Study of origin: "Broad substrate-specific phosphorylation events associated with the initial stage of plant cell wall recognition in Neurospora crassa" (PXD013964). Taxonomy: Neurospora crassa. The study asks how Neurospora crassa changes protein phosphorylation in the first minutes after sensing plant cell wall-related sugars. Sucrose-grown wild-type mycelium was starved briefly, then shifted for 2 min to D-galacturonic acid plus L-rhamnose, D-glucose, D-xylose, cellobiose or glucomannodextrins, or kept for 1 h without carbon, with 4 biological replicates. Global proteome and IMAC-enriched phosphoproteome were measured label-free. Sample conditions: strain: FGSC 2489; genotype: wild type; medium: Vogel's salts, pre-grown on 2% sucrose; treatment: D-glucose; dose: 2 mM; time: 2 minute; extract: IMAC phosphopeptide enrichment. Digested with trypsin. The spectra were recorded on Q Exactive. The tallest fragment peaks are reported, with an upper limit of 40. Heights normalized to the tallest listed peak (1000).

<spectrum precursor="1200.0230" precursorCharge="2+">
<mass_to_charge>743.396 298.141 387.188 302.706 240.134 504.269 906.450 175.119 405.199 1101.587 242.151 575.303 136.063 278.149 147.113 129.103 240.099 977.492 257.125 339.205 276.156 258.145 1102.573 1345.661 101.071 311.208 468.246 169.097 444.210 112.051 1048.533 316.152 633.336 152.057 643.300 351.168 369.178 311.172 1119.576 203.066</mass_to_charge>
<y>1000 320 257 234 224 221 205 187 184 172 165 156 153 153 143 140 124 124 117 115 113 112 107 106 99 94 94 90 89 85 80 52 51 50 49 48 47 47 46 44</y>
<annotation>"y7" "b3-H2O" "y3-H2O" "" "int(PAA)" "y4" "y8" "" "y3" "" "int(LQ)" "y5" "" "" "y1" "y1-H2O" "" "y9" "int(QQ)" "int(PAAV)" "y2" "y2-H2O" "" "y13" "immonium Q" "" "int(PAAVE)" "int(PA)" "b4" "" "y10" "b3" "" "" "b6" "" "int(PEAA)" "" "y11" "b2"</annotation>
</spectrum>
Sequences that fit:
* DSLQQADES[+79.9663]PEAAAYPAAVEEK, probability 0.99
Modifications: phosphorylation on S9
Formula: C98H152N25O43P
Monoisotopic mass: 2398.0213 Da
Mass error: +4.2 ppm
Intensity explained: 74%
Bonds covered: 15 of 21
Protein: AMP-activated protein kinase glycogen-binding domain-containing protein (NCU03870, V5IM39)
Location: 629-650
Taxon: Neurospora crassa